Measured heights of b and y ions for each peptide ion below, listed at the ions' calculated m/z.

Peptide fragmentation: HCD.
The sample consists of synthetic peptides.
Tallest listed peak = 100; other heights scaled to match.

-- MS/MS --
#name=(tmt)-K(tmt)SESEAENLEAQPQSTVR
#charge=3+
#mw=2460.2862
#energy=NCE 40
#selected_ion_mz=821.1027
175.119   66.0% "y1", 274.187   7.0% "y2", 294.218   6.0% "b1^2", 337.734   6.0% "b2^2", 344.193   2.0% "y6^2", 375.235   9.0% "y3"
402.255   30.0% "b3^2", 445.771   25.0% "b4^2", 462.267   20.0% "y4", 510.292   90.0% "b5^2", 545.811   54.0% "b6^2", 587.428   16.0% "b1"
590.326   12.0% "y5", 610.332   87.0% "b7^2", 667.354   100.0% "b8^2", 674.460   4.0% "b2", 687.378   90.0% "y6", 723.896   17.0% "b9^2"
788.417   19.0% "b10^2", 803.503   9.0% "b3", 823.935   3.0% "b11^2", 886.474   52.0% "y8", 890.535   6.0% "b4", 936.491   3.0% "b13^2"
1015.517   31.0% "y9", 1019.577   22.0% "b5", 1090.615   15.0% "b6", 1128.601   13.0% "y10", 1219.657   12.0% "b7", 1242.644   11.0% "y11"
1333.700   18.0% "b8", 1371.686   6.0% "y12", 1442.723   6.0% "y13", 1575.827   2.0% "b10", 1658.798   2.0% "y15"

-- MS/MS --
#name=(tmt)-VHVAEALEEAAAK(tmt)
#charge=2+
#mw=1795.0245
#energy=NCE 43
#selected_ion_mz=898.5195
329.239   81.0% "b1", 376.276   39.0% "y1", 418.745   7.0% "b6^2", 447.313   33.0% "y2", 466.298   100.0% "b2", 518.350   21.0% "y3"
565.366   35.0% "b3", 589.387   20.0% "y4", 636.403   19.0% "b4", 718.430   11.0% "y5", 765.446   25.0% "b5", 836.483   16.0% "b6"
847.472   9.0% "y6", 949.567   8.0% "b7", 960.556   7.0% "y7", 1031.593   6.0% "y8", 1078.609   6.0% "b8", 1160.636   4.0% "y9"
1207.652   5.0% "b9", 1231.673   8.0% "y10", 1278.689   4.0% "b10", 1330.742   2.0% "y11", 1349.726   3.0% "b11", 1467.800   3.0% "y12"

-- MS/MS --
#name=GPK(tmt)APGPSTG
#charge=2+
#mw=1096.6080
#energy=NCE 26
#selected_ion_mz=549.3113
155.081   3.0% "b2", 177.087   1.0% "y2", 340.718   7.0% "b5^2", 361.172   18.0% "y4", 369.229   3.0% "b6^2", 417.755   8.0% "b7^2"
418.193   5.0% "y5", 461.271   25.0% "b8^2", 511.795   30.0% "b9^2", 512.339   14.0% "b3", 515.246   82.0% "y6", 520.801   2.0% "y9^2"
583.377   100.0% "b4", 586.283   12.0% "y7", 680.429   4.0% "b5", 737.451   25.0% "b6", 943.541   4.0% "y8"

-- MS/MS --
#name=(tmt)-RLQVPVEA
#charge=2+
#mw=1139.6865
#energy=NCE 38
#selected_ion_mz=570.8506
219.098   7.1% "y2", 318.166   2.9% "y3", 363.745   27.1% "b4^2", 386.271   5.7% "b1", 412.271   100.0% "b5^2", 415.219   20.0% "y4"
461.805   50.0% "b6^2", 499.355   5.7% "b2", 514.287   2.9% "y5", 526.327   57.1% "b7^2", 627.414   18.6% "b3", 726.482   25.7% "b4"
922.604   12.9% "b6"

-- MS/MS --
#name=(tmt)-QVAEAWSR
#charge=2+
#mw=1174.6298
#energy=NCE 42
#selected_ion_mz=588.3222
175.119   100.0% "y1", 262.151   19.0% "y2", 358.229   86.0% "b1", 448.230   8.0% "y3", 457.297   39.0% "b2", 519.267   41.0% "y4"
528.334   31.0% "b3", 648.310   5.0% "y5", 657.377   61.0% "b4", 719.347   12.0% "y6", 728.414   41.0% "b5", 818.416   16.0% "y7"
914.493   3.0% "b6"

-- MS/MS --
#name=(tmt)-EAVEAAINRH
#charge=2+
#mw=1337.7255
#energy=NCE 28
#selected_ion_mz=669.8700
156.077   31.5% "y1", 312.178   2.7% "y2", 359.213   21.9% "b1", 426.221   4.1% "y3", 430.250   15.1% "b2", 529.318   13.7% "b3"
539.305   4.1% "y4", 592.335   100.0% "b9^2", 610.342   4.1% "y5", 658.361   30.1% "b4", 681.379   23.3% "y6", 729.398   11.0% "b5"
800.435   19.2% "b6", 810.422   16.4% "y7", 909.490   12.3% "y8", 913.519   13.7% "b7", 980.527   26.0% "y9", 1027.562   8.2% "b8"

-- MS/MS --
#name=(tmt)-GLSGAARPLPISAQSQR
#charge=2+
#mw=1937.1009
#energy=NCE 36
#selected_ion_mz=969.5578
175.119   87.0% "y1", 287.192   17.0% "b1", 303.178   15.0% "y2", 390.210   8.0% "y3", 400.276   31.0% "b2", 487.308   8.0% "b3"
544.329   7.0% "b4", 589.305   7.0% "y5", 615.366   24.0% "b5", 686.403   20.0% "b6", 726.408   10.0% "y14^2", 774.957   28.0% "b14^2"
818.473   21.0% "b15^2", 826.466   13.0% "y16^2", 842.505   39.0% "b7", 882.502   32.0% "b16^2", 886.474   32.0% "y8", 939.557   100.0% "b8"
1096.611   81.0% "y10", 1262.778   9.0% "b11"

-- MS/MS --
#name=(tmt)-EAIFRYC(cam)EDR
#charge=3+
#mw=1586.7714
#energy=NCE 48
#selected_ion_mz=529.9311
175.119   100.0% "y1", 290.146   35.0% "y2", 359.213   63.0% "b1", 419.188   9.0% "y3", 423.755   11.0% "b5^2", 430.250   97.0% "b2"
449.695   2.0% "y6^2", 523.230   3.0% "y7^2", 543.334   44.0% "b3", 579.219   20.0% "y4", 585.302   2.0% "b7^2", 615.290   4.0% "y9^2"
690.402   9.0% "b4", 742.282   24.0% "y5"

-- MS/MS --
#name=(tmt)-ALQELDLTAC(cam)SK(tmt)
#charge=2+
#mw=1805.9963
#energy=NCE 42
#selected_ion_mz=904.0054
301.207   100.0% "b1", 376.276   22.0% "y1", 414.291   52.0% "b2", 463.308   22.0% "y2", 542.350   39.0% "b3", 623.338   20.0% "y3"
671.393   35.0% "b4", 694.376   16.0% "y4", 784.477   9.0% "b5", 795.423   13.0% "y5", 899.504   37.0% "b6", 908.507   11.0% "y6"
1012.588   6.0% "b7", 1023.534   6.0% "y7", 1113.635   3.0% "b8", 1136.618   3.0% "y8", 1184.672   1.0% "b9", 1265.661   1.0% "y9"

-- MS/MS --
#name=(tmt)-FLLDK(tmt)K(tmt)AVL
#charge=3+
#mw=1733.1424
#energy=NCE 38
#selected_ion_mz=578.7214
231.170   7.0% "y2", 377.239   33.0% "b1", 490.323   20.0% "b2", 508.865   100.0% "y5^2", 538.349   5.0% "b5^2", 566.379   13.0% "y6^2"
603.407   12.0% "b3", 622.921   15.0% "y7^2", 659.465   7.0% "y4", 679.463   28.0% "y8^2", 716.978   2.0% "b6^2", 718.434   50.0% "b4"
752.497   3.0% "b7^2", 1131.750   2.0% "y6", 1244.834   2.0% "y7"

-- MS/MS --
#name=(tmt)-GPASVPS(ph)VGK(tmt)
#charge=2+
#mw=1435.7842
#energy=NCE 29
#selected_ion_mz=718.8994
287.192   24.0% "b1", 376.276   31.0% "y1", 433.297   27.0% "y2", 455.282   12.0% "b3", 532.366   22.0% "y3", 542.314   46.0% "b4"
641.382   100.0% "b5", 738.435   6.0% "b6", 796.417   11.0% "y5", 982.517   2.0% "y7", 1061.523   3.0% "b9"

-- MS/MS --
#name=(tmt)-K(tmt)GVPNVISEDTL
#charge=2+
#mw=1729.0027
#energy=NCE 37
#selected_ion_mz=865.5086
132.102   1.3% "y1", 233.150   8.0% "y2", 527.345   100.0% "b6^2", 583.887   36.0% "b7^2", 587.428   12.0% "b1", 627.403   18.7% "b8^2"
644.450   20.0% "b2", 691.924   6.7% "b9^2", 743.518   37.3% "b3", 749.438   24.0% "b10^2", 799.961   2.7% "b11^2", 954.614   18.7% "b5"
1053.682   13.3% "b6", 1166.766   5.3% "b7"